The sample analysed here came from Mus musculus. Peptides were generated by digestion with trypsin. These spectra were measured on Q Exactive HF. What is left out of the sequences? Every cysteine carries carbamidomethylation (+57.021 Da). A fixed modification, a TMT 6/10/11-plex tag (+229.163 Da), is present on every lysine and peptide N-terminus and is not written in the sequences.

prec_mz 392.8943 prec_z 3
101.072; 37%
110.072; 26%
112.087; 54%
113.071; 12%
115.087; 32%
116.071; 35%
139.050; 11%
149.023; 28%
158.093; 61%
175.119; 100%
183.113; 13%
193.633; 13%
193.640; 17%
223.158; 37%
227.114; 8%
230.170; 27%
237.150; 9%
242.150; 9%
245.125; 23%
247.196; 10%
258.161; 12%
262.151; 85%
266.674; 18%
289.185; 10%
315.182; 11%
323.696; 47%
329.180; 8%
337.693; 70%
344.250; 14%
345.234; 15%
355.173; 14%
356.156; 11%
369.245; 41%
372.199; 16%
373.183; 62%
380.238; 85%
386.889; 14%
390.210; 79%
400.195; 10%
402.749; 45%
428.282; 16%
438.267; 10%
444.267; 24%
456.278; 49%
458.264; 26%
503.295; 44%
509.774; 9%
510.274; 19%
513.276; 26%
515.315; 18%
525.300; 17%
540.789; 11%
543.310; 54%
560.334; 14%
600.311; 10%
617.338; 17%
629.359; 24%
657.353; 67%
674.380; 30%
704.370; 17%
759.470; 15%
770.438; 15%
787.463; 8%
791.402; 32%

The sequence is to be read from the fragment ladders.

Precursor neutral mass is 1175.661 Da (m/z 392.8943, charge state 3+).

Beginning at water plus a proton (19.018), read the y ions from the C-terminus:
y1 175.119: +156.101 = R
y2 262.151: +87.032 = S
y3 390.210: +128.059 = Q
y4 503.295: +113.085 = L/I
y5 617.338: +114.043 = N
y6 704.370: +87.032 = S
y7 791.402: +87.032 = S
From the last y ion to the whole peptide (MH+): 385.27 = R with the terminal +229.16

Take a proton (1.007) as the start and read the b series from the N-terminus:
b(n) 560.334: +559.327 = a gap, not read here
b(n) 674.380: +114.046 = N
b(n) 787.463: +113.083 = L/I
From the last b ion to the whole peptide (MH+ - H2O): 371.19 = a gap, not read here

Calculated mass 1175.657 Da; matched peptide RSSNLQSR. The mass differences alone cannot distinguish L from I.

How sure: confident, 99%
Fragment assignments: 101.072 (imm Q), 112.087 (imm R-17), 158.093 (y1-17), 175.119 (y1), 193.640 (b1^2+), 230.170 (intact tag), 242.150 (internal LQ), 245.125 (y2-17), 262.151 (y2), 329.180 (b4-17^2+), 337.693 (b4^2+), 372.199 (y3-18), 373.183 (y3-17), 386.889 (precursor-18^3+), 390.210 (y3), 456.278 (b2-17), 458.264 (b6^2+), 503.295 (y4), 543.310 (b3-17), 560.334 (b3), 600.311 (y5-17), 617.338 (y5), 657.353 (b4-17), 674.380 (b4), 704.370 (y6), 759.470 (a5), 770.438 (b5-17), 787.463 (b5), 791.402 (y7)